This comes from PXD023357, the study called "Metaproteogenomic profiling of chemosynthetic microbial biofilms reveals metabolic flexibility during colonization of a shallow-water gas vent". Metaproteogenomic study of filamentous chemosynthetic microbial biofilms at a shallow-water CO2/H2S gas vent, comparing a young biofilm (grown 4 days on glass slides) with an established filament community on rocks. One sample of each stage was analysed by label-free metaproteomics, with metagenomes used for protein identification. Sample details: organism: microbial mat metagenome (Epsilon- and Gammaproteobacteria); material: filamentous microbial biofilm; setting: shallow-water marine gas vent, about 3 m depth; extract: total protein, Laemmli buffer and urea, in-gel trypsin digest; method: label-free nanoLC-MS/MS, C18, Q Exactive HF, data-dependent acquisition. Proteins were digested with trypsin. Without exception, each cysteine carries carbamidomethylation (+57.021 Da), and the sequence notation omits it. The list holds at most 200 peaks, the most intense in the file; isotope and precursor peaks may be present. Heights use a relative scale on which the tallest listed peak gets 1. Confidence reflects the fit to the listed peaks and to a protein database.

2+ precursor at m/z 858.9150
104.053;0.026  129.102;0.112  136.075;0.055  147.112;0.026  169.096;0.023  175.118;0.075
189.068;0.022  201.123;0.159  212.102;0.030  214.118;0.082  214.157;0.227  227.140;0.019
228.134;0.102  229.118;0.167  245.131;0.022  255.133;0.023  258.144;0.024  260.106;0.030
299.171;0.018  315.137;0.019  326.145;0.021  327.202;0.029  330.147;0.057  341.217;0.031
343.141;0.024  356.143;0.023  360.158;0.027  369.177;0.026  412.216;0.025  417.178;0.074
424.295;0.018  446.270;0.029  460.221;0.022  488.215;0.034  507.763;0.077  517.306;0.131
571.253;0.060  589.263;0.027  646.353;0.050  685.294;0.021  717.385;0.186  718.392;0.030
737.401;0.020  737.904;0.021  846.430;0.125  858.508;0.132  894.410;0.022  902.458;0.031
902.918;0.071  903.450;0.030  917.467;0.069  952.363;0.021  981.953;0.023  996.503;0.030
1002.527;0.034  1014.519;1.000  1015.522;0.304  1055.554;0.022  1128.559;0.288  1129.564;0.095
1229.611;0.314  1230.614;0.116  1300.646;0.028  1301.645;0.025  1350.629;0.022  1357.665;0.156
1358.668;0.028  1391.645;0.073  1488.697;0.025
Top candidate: DLMGATNPAEAEAGTIR
Posterior probability: 0.99
Theoretical neutral mass: 1715.8148 Da
Error: +0.3 ppm
Intensity explained: 73%
Bond coverage: 13 of 16
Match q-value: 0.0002
Measured neutral mass: 1715.815 Da
Order taken from the database: D1-L2, G14-I16
Fragment ions:
  175.118 y1
  446.270 y4
  517.306 y5
  646.353 y6
  717.385 y7
  846.430 y8
  917.467 y9
  1014.519 y10
  507.763 y10 2+
  1128.559 y11
  1229.611 y12
  1300.646 y13
  1357.665 y14
  1488.697 y15
  229.118 b2
  360.158 b3
  417.178 b4
  488.215 b5
  589.263 b6
  996.503 y10-H2O
  571.253 b6-H2O
  685.294 b7-H2O
  201.123 a2
  460.221 a5
  169.096 internal PA
  189.068 internal MG
  212.102 internal NP
  245.131 internal LM
  260.106 internal MGA
  369.177 internal PAEA
  104.053 immonium M
  718.392 y7 isotope
  1015.522 y10 isotope
  1129.564 y11 isotope
  1230.614 y12 isotope
  1301.645 y13 isotope
  1358.668 y14 isotope